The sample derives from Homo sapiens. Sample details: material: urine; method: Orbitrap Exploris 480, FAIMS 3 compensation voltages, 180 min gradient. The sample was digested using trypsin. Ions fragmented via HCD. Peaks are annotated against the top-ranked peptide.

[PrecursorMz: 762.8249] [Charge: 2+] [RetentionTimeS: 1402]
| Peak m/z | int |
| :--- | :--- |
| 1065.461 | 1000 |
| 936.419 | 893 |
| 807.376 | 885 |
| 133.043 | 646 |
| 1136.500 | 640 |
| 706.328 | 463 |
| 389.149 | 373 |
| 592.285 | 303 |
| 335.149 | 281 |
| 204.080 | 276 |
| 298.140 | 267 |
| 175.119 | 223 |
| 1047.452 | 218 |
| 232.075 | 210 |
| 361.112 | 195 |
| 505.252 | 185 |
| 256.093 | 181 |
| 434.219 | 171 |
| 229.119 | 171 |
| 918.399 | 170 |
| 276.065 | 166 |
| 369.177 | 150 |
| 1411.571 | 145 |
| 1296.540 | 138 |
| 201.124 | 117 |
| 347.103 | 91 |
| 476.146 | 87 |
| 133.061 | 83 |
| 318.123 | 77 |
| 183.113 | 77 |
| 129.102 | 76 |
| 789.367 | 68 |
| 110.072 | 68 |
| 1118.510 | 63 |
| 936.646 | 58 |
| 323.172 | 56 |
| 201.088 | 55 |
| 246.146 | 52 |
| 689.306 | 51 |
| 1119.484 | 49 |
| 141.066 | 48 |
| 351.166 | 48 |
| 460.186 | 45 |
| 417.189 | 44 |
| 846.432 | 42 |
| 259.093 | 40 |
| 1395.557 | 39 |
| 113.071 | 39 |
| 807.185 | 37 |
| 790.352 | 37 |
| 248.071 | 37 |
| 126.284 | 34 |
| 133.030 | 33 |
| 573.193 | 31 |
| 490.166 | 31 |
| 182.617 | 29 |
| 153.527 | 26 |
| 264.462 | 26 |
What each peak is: {"y1 +R": 175.119, "y2 +C(+57.02)": 335.149, "y3 +V": 434.219, "y4 +A": 505.252, "y5 +S": 592.285, "y6 +N": 706.328, "y7 +T": 807.376, "y8 +E": 936.419, "y9 +E": 1065.461, "y10 +A": 1136.500, "y11 +C(+57.02)": 1296.540, "y12 +D": 1411.571, "b2 +LD": 229.119, "b3 +C(+57.02)": 389.149, "b4 +A": 460.186, "y2-NH3": 318.123, "y3-NH3": 417.189, "y6-NH3": 689.306, "y7-H2O": 789.367, "y7-NH3": 790.352, "y8-H2O": 918.399, "y9-H2O": 1047.452, "y10-NH3": 1119.484, "a2": 201.124, "AE internal": 201.088, "C(+57.02)A-CO internal": 204.080, "C(+57.02)A internal": 232.075, "DC(+57.02)-CO internal": 248.071, "EE internal": 259.093, "DC(+57.02) internal": 276.065, "DC(+57.02)A internal": 347.103, "DC(+57.02)AE internal": 476.146, "immonium C(cam)": 133.043}
Proposed peptides:
  LDC(+57.02)AEETNSAVC(+57.02)R (prob. 99%)
Modified residues: carbamidomethylation on C3 and carbamidomethylation on C12
Molecular formula: C58H97N19O25S2
Precursor error: +0.5 ppm
Explained intensity: 82%
Observed mass: 1523.635 Da
Order taken from the database: none